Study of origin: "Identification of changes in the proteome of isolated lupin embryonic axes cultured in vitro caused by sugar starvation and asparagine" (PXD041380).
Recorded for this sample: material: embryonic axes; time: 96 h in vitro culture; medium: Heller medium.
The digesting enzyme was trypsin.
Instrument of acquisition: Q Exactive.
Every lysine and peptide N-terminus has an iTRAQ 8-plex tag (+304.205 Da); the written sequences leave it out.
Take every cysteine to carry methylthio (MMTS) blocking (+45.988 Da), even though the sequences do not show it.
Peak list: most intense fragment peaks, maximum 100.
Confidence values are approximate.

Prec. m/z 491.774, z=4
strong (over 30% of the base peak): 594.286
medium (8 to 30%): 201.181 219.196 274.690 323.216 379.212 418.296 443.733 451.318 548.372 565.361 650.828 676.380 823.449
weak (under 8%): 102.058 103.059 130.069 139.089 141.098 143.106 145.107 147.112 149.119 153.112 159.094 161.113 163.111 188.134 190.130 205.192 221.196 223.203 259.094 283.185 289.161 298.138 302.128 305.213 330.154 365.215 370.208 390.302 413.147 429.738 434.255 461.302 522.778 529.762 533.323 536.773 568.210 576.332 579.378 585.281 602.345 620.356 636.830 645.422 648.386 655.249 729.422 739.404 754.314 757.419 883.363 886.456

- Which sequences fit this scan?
  EVSHEWDLVNK
Confidence in the match: 99%

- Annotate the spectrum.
  594.286 b(7)²⁺
443.733 b(5)²⁺
451.318 y(1)
565.361 y(2)
650.828 b(8)²⁺
379.212 b(4)²⁺
305.213 cleaved tag
620.356 b(3)
434.255 b(1)
536.773 b(6)²⁺
585.281 b(7)-H2O²⁺
533.323 b(2)
159.094 Imm-W
370.208 b(4)-H2O²⁺
757.419 b(4)
886.456 b(5)
602.345 b(3)-H2O
283.185 y(2)²⁺
729.422 a(4)
739.404 b(4)-H2O

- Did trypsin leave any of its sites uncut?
  No, none.

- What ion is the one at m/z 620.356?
  m/z 620.356 is identified as b(3), representing the first 3 residues (EVS), charge 1+.